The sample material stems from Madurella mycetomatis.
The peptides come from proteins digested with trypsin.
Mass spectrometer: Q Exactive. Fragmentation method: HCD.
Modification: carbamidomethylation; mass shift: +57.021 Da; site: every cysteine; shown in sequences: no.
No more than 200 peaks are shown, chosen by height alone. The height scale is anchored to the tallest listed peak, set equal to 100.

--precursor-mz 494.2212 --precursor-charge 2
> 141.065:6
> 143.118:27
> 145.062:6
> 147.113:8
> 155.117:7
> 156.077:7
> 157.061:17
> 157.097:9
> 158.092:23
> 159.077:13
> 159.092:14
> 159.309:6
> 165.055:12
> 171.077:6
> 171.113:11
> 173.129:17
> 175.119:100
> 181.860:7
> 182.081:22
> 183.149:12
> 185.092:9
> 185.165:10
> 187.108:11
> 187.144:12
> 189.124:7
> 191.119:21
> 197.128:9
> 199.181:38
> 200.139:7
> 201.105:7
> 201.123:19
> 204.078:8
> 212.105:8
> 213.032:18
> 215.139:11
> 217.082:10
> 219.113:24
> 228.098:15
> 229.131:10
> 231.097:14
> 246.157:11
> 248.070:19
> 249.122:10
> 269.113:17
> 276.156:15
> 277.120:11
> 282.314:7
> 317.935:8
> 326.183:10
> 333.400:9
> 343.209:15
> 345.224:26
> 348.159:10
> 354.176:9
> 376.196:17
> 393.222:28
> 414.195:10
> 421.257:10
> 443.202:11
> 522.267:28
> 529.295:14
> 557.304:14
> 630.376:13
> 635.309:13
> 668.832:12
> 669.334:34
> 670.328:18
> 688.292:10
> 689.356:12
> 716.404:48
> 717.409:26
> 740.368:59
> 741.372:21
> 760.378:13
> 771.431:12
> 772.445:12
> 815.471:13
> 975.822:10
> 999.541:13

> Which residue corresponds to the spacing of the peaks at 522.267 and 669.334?
Gap: 147.067 | Match: phenylalanine (F) | Residue mass: 147.068

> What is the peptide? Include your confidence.
SCAFEFAR
Confidence: high, 99%

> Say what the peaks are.
158.092 y1-NH3 | 175.119 y1 | 229.131 y2-NH3 | 246.157 y2 | 248.070 b2 | 376.196 y3-NH3 | 393.222 y3 | 522.267 y4 | 669.334 y5 | 740.368 y6 | 741.372 y6 M+1

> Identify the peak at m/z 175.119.
The m/z 175.119 peak is y1, meaning the last residue (R), charge 1+.

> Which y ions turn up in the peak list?
y1, y2, y3, y4, y5 and y6.

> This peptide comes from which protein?
NADP-dependent L-serine/L-allo-threonine dehydrogenase YdfG (MMYC01_200232, A0A175WHS7), residues 29 to 36.